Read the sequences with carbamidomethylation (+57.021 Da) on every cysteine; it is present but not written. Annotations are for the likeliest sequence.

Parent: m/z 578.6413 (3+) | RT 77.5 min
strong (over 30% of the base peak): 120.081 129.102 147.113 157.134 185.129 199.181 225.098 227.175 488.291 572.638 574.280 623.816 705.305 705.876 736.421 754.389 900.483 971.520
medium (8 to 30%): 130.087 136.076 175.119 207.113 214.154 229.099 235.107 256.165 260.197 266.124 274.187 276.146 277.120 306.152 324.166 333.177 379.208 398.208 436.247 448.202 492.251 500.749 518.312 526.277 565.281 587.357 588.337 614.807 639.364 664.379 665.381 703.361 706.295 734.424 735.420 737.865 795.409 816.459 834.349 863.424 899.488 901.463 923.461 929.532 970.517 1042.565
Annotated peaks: 120.081 = imm(F), 129.102 = y1-H2O, 130.087 = y1-NH3, 147.113 = y1, 225.098 = b2, 260.197 = y2, 324.166 = b3, 436.247 = y7(2+), 488.291 = y4, 492.251 = b5, 500.749 = b9(2+), 572.638 = precursor-H2O(3+), 574.280 = b10(2+), 587.357 = y5, 614.807 = b11-H2O(2+), 623.816 = b11(2+), 705.876 = y12(2+), 734.424 = y6, 737.865 = b13(2+), 863.424 = b8
Candidate: HSVPALEEHFVPMLK
Assignment confidence: 0.99
Close rivals: none found
Calculated mass: 1732.8971 Da
Error: +2.9 ppm
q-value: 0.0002
Taxon: Pristionchus pacificus
Precursor neutral mass: 1732.902 Da

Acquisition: Organisms in this study: Caenorhabditis briggsae and Pristionchus pacificus. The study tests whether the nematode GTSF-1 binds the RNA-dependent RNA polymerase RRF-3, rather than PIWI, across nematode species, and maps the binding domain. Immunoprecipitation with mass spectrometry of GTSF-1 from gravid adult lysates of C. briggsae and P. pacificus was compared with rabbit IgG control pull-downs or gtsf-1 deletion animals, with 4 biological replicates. Conditions of this sample: material: whole animals (gravid adults); genotype: wild type; treatment: IgG control (rabbit IgG); time: adult; extract: immunoprecipitation. Digest: trypsin. MS/MS on Q Exactive Plus, fragmentation by HCD.